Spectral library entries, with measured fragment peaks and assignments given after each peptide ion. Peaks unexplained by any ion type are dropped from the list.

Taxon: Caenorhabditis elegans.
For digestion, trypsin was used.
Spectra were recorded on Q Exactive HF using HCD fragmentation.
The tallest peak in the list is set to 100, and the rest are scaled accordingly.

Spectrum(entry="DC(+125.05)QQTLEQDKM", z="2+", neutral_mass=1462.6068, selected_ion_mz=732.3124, peakList=[
    (101.071, 66, "Q immonium"),
    (278.153, 47, "y2"),
    (316.096, 100, "a2"),
    (344.091, 63, "b2"),
    (393.181, 38, "y3"),
    (472.150, 32, "b3"),
    (521.239, 32, "y4"),
    (632.272, 26, "y5-18"),
    (650.281, 62, "y5"),
    (763.366, 46, "y6"),
    (864.414, 70, "y7"),
    (975.446, 38, "y8-17"),
    (992.473, 31, "y8"),
    (1103.506, 31, "y9-17")
])
Confidence in the match: very high

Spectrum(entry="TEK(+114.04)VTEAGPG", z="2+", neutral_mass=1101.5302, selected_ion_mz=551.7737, peakList=[
    (155.081, 13, "y2-18"),
    (173.092, 100, "y2"),
    (203.103, 17, "a2"),
    (213.087, 2, "b2-18"),
    (230.114, 32, "y3"),
    (231.098, 10, "b2"),
    (301.151, 5, "y4"),
    (342.213, 4, "internal-K(+114.04)V"),
    (354.176, 2, "internal-EK(+114.04)-18"),
    (372.187, 1, "internal-EK(+114.04)"),
    (443.260, 2, "internal-K(+114.04)VT"),
    (473.235, 8, "b3"),
    (531.241, 4, "y6"),
    (554.294, 2, "b4-18"),
    (572.304, 8, "b4"),
    (673.356, 2, "b5"),
    (802.395, 2, "b6"),
    (855.423, 2, "b7-18"),
    (872.448, 6, "y8"),
    (912.445, 4, "b8-18"),
    (930.453, 8, "b8")
])
Confidence in the match: very high

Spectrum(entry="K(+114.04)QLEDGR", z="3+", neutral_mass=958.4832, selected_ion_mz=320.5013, peakList=[
    (84.045, 47, "E-18 immonium"),
    (86.097, 100, "L/I immonium"),
    (102.055, 31, "E immonium"),
    (158.092, 11, "y1-17"),
    (175.119, 9, "y1"),
    (177.592, 18, "b2-17^2"),
    (215.114, 6, "y2-17"),
    (225.123, 4, "internal-LE-18"),
    (229.603, 8, "y4-18^2"),
    (232.140, 79, "y2"),
    (243.134, 5, "internal-LE"),
    (347.167, 56, "y3"),
    (350.176, 4, "y6-18^2"),
    (354.178, 12, "b2-17"),
    (371.204, 21, "b2"),
    (458.199, 26, "y4-18"),
    (476.210, 52, "y4"),
    (484.288, 6, "b3"),
    (589.294, 29, "y5")
])
Confidence in the match: very high

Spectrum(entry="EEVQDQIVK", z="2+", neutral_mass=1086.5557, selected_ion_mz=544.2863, peakList=[
    (84.045, 58, "E-18 immonium"),
    (84.081, 53, "K-17 immonium"),
    (86.097, 75, "L/I immonium"),
    (101.071, 64, "Q immonium"),
    (102.055, 39, "a1"),
    (129.102, 97, "y1-18"),
    (130.086, 42, "y1-17"),
    (147.113, 100, "y1"),
    (228.134, 45, "internal-VQ"),
    (231.098, 75, "a2"),
    (241.082, 56, "b2-18"),
    (244.093, 34, "internal-QD"),
    (246.181, 55, "y2"),
    (259.092, 70, "b2"),
    (340.150, 22, "b3-18"),
    (356.703, 15, "y6-18^2"),
    (357.177, 29, "internal-EVQ"),
    (359.265, 22, "y3"),
    (372.152, 22, "internal-QDQ"),
    (468.208, 17, "b4-18"),
    (485.235, 15, "internal-QDQI"),
    (487.324, 24, "y4"),
    (602.351, 78, "y5"),
    (712.400, 13, "y6-18"),
    (713.383, 57, "y6-17"),
    (730.409, 93, "y6"),
    (829.478, 59, "y7")
])
Confidence in the match: very high

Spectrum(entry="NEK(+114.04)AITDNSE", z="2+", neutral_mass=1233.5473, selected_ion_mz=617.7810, peakList=[
    (86.097, 25, "L/I immonium"),
    (87.056, 38, "a1"),
    (88.040, 20, "D immonium"),
    (102.055, 28, "E immonium"),
    (130.050, 17, "y1-18"),
    (148.060, 72, "y1"),
    (202.082, 20, "internal-NS"),
    (216.098, 51, "a2"),
    (217.082, 47, "y2-18"),
    (226.082, 21, "b2-18"),
    (230.077, 13, "internal-DN"),
    (235.093, 100, "y2"),
    (244.093, 35, "b2"),
    (314.182, 17, "internal-K(+114.04)A"),
    (331.125, 32, "y3-18"),
    (332.109, 20, "y3-17"),
    (349.136, 16, "y3"),
    (418.157, 15, "internal-TDNS"),
    (427.267, 34, "internal-K(+114.04)AI"),
    (447.136, 12, "y4-17"),
    (468.221, 10, "b3-18"),
    (469.203, 12, "b3-17"),
    (486.231, 47, "b3"),
    (528.315, 11, "internal-K(+114.04)AIT"),
    (540.242, 10, "b4-17"),
    (547.200, 13, "y5-18"),
    (548.184, 29, "y5-17"),
    (557.269, 29, "b4"),
    (565.211, 20, "y5"),
    (670.353, 36, "b5"),
    (886.429, 9, "b7"),
    (974.446, 11, "y8-17"),
    (991.470, 13, "y8")
])
Confidence in the match: very high

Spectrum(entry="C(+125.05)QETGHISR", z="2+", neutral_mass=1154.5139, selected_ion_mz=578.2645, peakList=[
    (84.045, 21, "E-18 immonium"),
    (86.097, 72, "L/I immonium"),
    (102.055, 20, "E immonium"),
    (110.072, 38, "H immonium"),
    (175.119, 54, "y1"),
    (262.151, 100, "y2"),
    (335.685, 17, "y6^2"),
    (338.182, 64, "internal-HIS"),
    (357.123, 25, "b2"),
    (375.235, 66, "y3"),
    (391.201, 15, "y7-18^2"),
    (455.722, 28, "y8-17^2"),
    (512.294, 47, "y4"),
    (569.260, 16, "precursor-18^2"),
    (569.315, 83, "y5"),
    (670.363, 97, "y6"),
    (781.293, 25, "b6"),
    (781.395, 16, "y7-18"),
    (799.406, 60, "y7")
])
Confidence in the match: very high